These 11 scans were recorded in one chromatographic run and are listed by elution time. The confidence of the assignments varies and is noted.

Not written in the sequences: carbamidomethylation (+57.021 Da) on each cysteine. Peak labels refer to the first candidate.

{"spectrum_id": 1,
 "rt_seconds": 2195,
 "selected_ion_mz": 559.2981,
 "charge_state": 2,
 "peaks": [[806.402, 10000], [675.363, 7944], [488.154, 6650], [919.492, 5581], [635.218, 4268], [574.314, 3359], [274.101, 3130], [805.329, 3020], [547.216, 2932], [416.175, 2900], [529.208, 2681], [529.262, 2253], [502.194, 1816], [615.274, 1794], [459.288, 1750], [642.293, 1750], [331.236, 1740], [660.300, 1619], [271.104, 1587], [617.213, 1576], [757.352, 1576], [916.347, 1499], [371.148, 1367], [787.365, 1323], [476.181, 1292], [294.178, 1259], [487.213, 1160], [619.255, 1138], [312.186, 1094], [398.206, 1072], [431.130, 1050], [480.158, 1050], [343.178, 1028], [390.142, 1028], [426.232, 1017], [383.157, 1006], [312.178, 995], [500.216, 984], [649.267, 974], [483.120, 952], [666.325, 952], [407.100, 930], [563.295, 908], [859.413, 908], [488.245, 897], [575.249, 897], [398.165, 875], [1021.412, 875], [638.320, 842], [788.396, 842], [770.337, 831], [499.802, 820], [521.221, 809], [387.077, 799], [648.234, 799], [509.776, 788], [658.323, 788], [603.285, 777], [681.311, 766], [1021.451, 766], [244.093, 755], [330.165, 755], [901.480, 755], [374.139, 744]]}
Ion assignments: 331.236: y3, 459.288: y5, 574.314: y6, 675.363: y7, 806.402: y8, 919.492: y9, 312.186: b3, 787.365: b8, 788.396: y8-18, 901.480: y9-18, 294.178: b3-18, 244.093: int DGA, 274.101: int TDG, 615.274: int PLMTDG
Matches:
1) TPLMTDGAAIK: confident, 99%
Mods: none
Matched intensity: 37%
Bond coverage: 6 of 10
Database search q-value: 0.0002

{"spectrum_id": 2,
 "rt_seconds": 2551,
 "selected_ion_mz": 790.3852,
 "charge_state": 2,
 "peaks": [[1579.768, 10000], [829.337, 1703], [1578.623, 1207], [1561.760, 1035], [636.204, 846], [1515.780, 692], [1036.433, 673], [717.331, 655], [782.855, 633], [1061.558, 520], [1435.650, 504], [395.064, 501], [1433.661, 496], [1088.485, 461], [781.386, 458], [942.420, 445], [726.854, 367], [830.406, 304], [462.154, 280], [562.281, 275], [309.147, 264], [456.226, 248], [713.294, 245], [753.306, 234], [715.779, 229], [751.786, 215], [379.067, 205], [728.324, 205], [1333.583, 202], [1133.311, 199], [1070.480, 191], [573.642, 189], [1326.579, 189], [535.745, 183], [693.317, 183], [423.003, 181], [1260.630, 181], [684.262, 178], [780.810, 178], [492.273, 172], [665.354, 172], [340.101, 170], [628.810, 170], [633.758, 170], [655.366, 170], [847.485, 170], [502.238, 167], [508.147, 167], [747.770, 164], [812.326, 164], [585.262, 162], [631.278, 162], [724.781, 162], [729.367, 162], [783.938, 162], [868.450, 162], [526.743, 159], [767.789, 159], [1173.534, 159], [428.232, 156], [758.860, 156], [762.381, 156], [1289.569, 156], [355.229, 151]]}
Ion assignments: 1061.558: y9, 729.367: b6, 830.406: b7, 1088.485: b9, 1433.661: b12, 717.331: b12(2+), 942.420: b8-17, 1070.480: b9-18, 535.745: b9-18(2+), 781.386: p-18(2+), 1579.768: p
Matches:
1) KQM[Oxidation]DPLTEELMTK: fairly confident, 90%
Mods: oxidation on M3
Matched intensity: 46%
Bond coverage: 5 of 12
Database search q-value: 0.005

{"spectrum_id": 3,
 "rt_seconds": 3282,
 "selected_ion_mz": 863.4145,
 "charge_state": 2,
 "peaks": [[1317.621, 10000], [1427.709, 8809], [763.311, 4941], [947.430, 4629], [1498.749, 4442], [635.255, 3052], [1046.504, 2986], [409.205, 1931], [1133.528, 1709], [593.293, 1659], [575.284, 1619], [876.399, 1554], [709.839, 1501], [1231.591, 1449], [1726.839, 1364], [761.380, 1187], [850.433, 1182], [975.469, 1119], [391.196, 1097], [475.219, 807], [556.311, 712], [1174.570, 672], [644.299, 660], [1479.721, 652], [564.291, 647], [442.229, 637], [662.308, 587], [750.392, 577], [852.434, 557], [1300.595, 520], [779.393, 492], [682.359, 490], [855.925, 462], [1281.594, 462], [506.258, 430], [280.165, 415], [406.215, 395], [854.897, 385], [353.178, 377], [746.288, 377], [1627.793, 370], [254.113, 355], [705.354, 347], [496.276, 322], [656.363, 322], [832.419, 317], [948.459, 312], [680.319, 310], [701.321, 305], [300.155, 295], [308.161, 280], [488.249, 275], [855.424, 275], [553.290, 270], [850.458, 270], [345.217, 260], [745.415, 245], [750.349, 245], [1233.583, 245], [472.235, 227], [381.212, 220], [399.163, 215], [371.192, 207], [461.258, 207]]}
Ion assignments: 475.219: y4, 635.255: y5, 763.311: y6, 876.399: y7, 947.430: y8, 1046.504: y9, 1133.528: y10, 1317.621: y12, 709.839: y13(2+), 308.161: b3, 409.205: b4, 506.258: b5, 593.293: b6, 680.319: b7, 779.393: b8, 850.433: b9, 746.288: y6-17, 1300.595: y12-17, 701.321: y13-17(2+), 391.196: b4-18, 488.249: b5-18, 575.284: b6-18, 662.308: b7-18, 761.380: b8-18, 832.419: b9-18, 1233.583: b12-18, 280.165: a3, 381.212: a4, 854.897: p-17(2+), 371.192: int PSSV, 442.229: int PSSVA
Matches:
1) [Gln->pyro-Glu]-QPVTPSSVAIQCGENR: confident, 99%
Mods: cyclisation to pyroglutamate on the N-terminus
Matched intensity: 62%
Bond coverage: 10 of 15
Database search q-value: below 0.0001

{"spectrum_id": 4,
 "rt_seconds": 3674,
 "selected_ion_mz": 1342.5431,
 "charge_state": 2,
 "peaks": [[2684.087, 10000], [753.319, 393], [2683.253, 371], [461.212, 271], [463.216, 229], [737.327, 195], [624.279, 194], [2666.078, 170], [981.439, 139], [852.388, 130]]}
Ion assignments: 461.212: y4, 624.279: y5, 753.319: y6, 852.388: y7, 981.439: y8, 737.327: b7, 2684.087: p
Matches:
1) CTAGYALGTDEM[Oxidation]SCVAEVEYPCGK: fairly confident, 90%
Mods: oxidation on M12
Matched intensity: 94%
Bond coverage: 6 of 23
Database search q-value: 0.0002

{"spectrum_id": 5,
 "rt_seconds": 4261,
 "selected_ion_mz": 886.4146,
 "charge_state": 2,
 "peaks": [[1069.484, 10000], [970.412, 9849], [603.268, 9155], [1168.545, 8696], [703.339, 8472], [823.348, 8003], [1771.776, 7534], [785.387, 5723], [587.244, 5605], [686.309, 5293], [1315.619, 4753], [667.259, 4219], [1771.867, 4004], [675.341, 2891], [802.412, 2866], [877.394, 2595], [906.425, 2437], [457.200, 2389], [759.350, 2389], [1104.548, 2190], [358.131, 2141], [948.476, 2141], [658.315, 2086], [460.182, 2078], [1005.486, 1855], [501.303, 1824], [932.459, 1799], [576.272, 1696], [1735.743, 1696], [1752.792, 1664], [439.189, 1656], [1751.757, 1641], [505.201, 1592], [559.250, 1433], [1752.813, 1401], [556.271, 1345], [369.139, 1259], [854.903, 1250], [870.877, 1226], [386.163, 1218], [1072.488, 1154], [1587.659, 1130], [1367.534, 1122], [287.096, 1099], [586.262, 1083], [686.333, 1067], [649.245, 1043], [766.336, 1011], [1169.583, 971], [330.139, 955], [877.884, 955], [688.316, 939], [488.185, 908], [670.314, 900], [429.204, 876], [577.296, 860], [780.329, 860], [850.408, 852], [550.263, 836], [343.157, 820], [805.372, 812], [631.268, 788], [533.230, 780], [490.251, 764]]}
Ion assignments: 667.259: y5, 766.336: y6, 823.348: y7, 970.412: y8, 1069.484: y9, 1168.545: y10, 1315.619: y11, 658.315: y11(2+), 386.163: b4, 457.200: b5, 703.339: b7, 802.412: b8, 649.245: y5-18, 759.350: y7-64, 1005.486: y9-64, 1104.548: y10-64, 576.272: y10-17(2+), 369.139: b4-17, 439.189: b5-18, 586.262: b6-18, 587.244: b6-17, 686.309: b7-17, 785.387: b8-17, 932.459: b9-17, 675.341: a7, 877.394: p-18(2+), 877.884: p-17(2+), 287.096: int DGN
Matches:
1) VDGNAFVVFGVM[Oxidation]EDEK: confident, 99%
Mods: oxidation on M12
Matched intensity: 62%
Bond coverage: 8 of 15
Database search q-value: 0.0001

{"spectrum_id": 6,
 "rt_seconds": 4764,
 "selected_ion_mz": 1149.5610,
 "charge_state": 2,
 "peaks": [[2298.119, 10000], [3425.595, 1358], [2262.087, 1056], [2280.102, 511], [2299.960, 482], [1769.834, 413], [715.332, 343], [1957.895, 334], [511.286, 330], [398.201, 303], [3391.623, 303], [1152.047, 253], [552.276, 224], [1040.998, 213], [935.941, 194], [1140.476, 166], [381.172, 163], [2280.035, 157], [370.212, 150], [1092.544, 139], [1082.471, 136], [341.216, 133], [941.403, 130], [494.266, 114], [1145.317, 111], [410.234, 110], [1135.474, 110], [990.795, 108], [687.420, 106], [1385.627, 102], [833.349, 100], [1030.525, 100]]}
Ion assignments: 552.276: y4, 715.332: y5, 1385.627: y11, 1769.834: y15, 935.941: y16(2+), 1957.895: y17, 1092.544: y19(2+), 341.216: b4, 410.234: b5-18, 511.286: b6-18, 2298.119: p
Matches:
1) GGILSTPLSSDENAQLYDYVR: fairly confident, 90%
Mods: none
Matched intensity: 67%
Bond coverage: 7 of 20
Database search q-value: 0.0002

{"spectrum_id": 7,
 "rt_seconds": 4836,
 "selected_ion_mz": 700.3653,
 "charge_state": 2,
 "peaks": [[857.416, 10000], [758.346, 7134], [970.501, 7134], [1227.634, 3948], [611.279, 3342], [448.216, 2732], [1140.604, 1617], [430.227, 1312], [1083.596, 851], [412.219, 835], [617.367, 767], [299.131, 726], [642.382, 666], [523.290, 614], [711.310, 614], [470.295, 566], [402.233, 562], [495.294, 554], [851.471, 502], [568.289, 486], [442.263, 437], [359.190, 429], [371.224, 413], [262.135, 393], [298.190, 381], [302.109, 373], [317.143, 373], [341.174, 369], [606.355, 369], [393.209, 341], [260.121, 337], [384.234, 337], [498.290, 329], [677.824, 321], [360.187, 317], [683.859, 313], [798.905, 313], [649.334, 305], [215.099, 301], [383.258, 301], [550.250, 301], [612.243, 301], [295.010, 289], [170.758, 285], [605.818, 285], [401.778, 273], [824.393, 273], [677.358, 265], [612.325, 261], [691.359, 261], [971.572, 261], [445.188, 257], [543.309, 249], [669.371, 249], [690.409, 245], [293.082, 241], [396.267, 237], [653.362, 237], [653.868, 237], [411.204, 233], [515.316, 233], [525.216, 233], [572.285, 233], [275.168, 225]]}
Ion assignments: 262.135: y2, 448.216: y3, 611.279: y4, 758.346: y5, 857.416: y6, 970.501: y7, 1140.604: y9, 1227.634: y10, 260.121: b3, 317.143: b4, 430.227: b5, 543.309: b6, 642.382: b7, 299.131: b4-18, 412.219: b5-18, 402.233: a5, 515.316: a6, 691.359: p-18(2+), 371.224: int SGLI, 523.290: int IVFY, 612.243: int FYWD
Matches:
1) TASGLIVFYWDK: confident, 99%
Mods: none
Matched intensity: 74%
Bond coverage: 9 of 11
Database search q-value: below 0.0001

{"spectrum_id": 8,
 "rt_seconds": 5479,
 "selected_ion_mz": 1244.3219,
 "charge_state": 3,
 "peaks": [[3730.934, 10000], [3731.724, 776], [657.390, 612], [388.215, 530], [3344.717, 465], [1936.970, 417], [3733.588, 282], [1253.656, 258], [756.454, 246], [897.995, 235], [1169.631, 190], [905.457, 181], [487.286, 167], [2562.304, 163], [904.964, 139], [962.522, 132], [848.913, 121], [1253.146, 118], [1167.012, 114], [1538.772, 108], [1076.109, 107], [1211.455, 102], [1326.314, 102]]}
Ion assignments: 388.215: y4, 487.286: y5, 657.390: y7, 756.454: y8, 1169.631: y12, 897.995: y19(2+), 904.964: b16(2+), 1936.970: b17, 1253.146: b23(2+), 2562.304: b24, 3730.934: p, 1253.656: b23(2+) iso1
Matches:
1) VHVEVQQDLFSNGELIQPSGLTLGGCPVVGLVPGSK: tentative, 60%

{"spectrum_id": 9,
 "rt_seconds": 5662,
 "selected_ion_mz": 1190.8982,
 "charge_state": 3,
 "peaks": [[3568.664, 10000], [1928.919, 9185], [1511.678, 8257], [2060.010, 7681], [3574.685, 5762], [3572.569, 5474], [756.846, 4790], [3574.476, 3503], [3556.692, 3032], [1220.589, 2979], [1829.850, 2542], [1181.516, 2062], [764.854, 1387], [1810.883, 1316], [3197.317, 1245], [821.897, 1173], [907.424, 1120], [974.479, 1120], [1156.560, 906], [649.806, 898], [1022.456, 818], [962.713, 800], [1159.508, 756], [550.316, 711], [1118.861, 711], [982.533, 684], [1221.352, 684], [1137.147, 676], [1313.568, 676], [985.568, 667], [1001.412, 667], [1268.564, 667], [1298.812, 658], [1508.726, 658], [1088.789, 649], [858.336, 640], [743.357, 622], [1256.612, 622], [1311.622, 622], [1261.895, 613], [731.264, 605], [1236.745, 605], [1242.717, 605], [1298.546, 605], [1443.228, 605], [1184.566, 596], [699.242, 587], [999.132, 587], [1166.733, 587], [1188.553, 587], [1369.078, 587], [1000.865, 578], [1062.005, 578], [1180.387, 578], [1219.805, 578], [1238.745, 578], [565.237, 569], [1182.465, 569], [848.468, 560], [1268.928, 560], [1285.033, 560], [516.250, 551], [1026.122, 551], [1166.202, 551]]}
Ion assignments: 1511.678: y12, 1810.883: y15, 1001.412: b10, 2060.010: b20, 1829.850: b18-18, 1928.919: b19-18
Matches:
1) AQDGDTGINEPVVYSITSVIPNEYQNSFEIDR: tentative, 60%

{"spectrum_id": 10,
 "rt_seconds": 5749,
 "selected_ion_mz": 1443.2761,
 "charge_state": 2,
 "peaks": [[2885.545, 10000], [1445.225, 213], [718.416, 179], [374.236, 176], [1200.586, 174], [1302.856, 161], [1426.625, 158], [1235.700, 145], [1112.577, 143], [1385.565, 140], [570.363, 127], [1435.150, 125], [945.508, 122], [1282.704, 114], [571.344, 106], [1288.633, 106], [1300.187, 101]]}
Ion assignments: 374.236: y3, 570.363: y5, 1288.633: y12, 1300.187: y24-17(2+), 1282.704: b12-18, 2885.545: p
Matches:
1) GLVPTLEYTINVIALSQEGESTPVVQK: tentative, 60%

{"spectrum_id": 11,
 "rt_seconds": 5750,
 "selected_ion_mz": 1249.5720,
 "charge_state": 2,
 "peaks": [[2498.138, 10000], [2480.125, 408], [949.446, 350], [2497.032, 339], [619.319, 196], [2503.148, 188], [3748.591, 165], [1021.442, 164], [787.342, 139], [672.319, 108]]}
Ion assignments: 619.319: y5, 949.446: y8, 672.319: b7, 787.342: b8, 1021.442: b10, 2498.138: p
Matches:
1) GSGLDELDSFVESNVGSWGQWTK: tentative, 60%

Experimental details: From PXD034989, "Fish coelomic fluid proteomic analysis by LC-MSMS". Proteins were cut into peptides with trypsin. Spectrometer: timsTOF Pro.